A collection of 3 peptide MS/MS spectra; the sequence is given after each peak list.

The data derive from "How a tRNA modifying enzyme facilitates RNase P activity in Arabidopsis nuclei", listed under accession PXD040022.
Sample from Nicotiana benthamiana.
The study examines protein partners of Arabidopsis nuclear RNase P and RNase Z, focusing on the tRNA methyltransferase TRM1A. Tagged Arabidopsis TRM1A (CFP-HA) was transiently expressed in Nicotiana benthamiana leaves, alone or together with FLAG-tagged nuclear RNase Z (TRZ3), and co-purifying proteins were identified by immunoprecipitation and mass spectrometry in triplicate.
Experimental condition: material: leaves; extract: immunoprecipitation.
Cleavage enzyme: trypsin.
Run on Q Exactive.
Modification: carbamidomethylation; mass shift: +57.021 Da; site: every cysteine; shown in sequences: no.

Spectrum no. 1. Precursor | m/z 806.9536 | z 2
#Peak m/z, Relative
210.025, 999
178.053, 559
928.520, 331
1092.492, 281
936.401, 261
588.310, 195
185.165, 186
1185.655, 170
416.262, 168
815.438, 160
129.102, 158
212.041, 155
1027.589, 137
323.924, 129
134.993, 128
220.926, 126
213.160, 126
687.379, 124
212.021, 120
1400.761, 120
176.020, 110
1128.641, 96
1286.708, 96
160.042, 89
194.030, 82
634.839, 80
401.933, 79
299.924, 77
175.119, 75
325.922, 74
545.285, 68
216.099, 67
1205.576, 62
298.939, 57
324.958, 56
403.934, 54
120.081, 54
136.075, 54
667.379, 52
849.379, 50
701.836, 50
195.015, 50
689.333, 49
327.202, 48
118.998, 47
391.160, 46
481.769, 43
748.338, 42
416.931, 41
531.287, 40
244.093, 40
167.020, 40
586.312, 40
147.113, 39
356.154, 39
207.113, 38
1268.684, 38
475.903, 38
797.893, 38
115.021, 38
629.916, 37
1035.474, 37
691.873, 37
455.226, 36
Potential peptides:
- IVNTGTVLQVGDGIAR - 99%
Molecular formula: C69H121N21O23
Residues whose order the peaks leave open: I1-V2, G13-A15
Peak annotations: 928.520: y9, 588.310: y6, 185.165: a2, 1185.655: y12, 416.262: y4, 815.438: y8, 1027.589: y10, 213.160: b2, 687.379: y7, 1400.761: y14, 1128.641: y11, 1286.708: y13, 175.119: y1, 667.379: b7-H2O, 327.202: b3, 531.287: y5, 586.312: b6, 1268.684: y13-H2O, 691.873: y14-H2O++

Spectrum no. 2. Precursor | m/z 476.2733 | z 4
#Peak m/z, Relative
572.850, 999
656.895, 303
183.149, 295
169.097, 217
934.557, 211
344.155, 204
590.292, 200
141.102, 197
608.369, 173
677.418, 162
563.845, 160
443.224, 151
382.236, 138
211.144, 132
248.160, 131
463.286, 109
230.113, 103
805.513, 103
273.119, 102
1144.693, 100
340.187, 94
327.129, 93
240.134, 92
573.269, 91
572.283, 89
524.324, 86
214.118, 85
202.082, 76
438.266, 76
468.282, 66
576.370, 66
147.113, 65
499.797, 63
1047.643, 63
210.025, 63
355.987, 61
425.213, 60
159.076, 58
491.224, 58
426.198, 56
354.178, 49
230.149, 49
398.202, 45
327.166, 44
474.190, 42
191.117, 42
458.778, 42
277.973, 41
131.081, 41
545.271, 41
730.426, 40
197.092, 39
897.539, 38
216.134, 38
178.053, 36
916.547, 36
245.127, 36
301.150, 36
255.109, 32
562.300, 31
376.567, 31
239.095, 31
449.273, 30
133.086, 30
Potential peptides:
- VNSAAFPAPIEKTISKTK - 99%
Molecular formula: C86H144N22O26
Residues whose order the peaks leave open: V1-N2, S15-K16
Peak annotations: 572.850: y10++, 656.895: y12++, 183.149: internal PI-CO, 169.097: internal PA, 934.557: y8, 344.155: internal NSAA, 590.292: b6, 141.102: internal PA-CO, 608.369: y11++, 677.418: y6, 563.845: y10-H2O++, 443.224: b5, 382.236: y10+++, 211.144: internal PI, 248.160: y2, 463.286: y4, 230.113: internal SAA, 805.513: y7, 273.119: internal NSA, 1144.693: y10, 340.187: internal PIE, 573.269: b6-NH3, 572.283: b6-H2O, 524.324: y9++, 214.118: b2, 202.082: internal NS, 438.266: y12+++, 468.282: internal PIEK, 576.370: y5, 147.113: y1, 1047.643: y9, 425.213: b5-H2O, 159.076: internal SA, 426.198: b5-NH3, 354.178: b4-H2O, 230.149: y2-H2O, 458.778: y8-H2O++, 131.081: internal SA-CO, 730.426: y13++, 197.092: b2-NH3, 216.134: internal SK, 916.547: y8-H2O, 245.127: internal FP, 301.150: b3, 255.109: internal NSA-H2O, 562.300: a6

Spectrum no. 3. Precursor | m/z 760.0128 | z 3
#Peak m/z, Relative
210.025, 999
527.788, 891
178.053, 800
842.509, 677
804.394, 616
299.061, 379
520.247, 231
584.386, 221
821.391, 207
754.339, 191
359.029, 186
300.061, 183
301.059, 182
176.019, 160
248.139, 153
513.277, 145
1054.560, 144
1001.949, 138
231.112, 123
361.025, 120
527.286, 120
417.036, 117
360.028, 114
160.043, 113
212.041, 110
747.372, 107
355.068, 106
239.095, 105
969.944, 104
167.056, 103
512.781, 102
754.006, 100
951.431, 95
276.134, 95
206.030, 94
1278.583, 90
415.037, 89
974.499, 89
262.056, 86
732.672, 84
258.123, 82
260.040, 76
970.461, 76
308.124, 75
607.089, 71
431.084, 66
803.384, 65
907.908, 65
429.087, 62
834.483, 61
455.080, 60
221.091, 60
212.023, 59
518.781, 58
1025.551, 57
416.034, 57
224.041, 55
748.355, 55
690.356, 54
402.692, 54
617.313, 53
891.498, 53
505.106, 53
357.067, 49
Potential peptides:
- QFTSSSSM(ox)KGSCGIGGGIGGGSSR - 90%
Molecular formula: C89H148N30O36S2
Residues whose order the peaks leave open: Q1-F2, S5-K9, G10-C12, G13-I14, G17-I18, G19-R24
Peak annotations: 804.394: y10, 520.247: y6, 754.339: prec-NH3+++, 248.139: a2, 1001.949: y22++, 747.372: y9, 969.944: y22-CH4SO++, 754.006: prec-H2O+++, 951.431: y21++, 276.134: b2, 1278.583: y15, 974.499: y12, 258.123: b2-H2O, 907.908: y20++, 690.356: y8